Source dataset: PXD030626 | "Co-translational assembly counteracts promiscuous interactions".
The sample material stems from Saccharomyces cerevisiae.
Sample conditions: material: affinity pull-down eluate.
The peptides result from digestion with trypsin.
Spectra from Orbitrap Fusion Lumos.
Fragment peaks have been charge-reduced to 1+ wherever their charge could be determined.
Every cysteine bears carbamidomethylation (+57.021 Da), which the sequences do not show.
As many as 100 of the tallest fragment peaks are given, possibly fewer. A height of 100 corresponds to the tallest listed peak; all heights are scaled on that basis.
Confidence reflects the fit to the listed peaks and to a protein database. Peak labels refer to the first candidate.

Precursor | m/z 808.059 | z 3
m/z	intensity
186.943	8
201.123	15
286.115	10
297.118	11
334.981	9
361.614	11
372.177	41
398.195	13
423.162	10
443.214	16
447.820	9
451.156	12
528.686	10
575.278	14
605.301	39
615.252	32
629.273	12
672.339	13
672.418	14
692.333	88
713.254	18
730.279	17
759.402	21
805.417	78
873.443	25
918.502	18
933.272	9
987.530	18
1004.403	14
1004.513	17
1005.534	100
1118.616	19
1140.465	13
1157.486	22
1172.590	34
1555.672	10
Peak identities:
  201.123 IS internal
  286.115 NGN internal
  297.118 b(3)
  451.156 b(5)-17
  605.301 y(6)
  615.252 b(6)
  692.333 y(7)
  713.254 b(7)-17
  730.279 b(7)
  805.417 y(8)
  918.502 y(9)
  987.530 y(10)-18
  1005.534 y(10)
  1118.616 y(11)
  1140.465 b(11)-17
  1157.486 b(11)
Proposed peptide: (-17.03)-QANGNFDIANEFISILSSANGTR
Confidence in the match: 90%
Calculated mass: 2421.1561 Da | Bond coverage: 10 of 22 | Source protein: Nucleoporin NIC96 (NIC96, P34077) | Protein positions: 227-249 | Protein's organism: Saccharomyces cerevisiae | Measured neutral mass: 2421.155 Da | Residues the ladder does not order: Q1-N3, G4-F6, I8-E11, S18-R23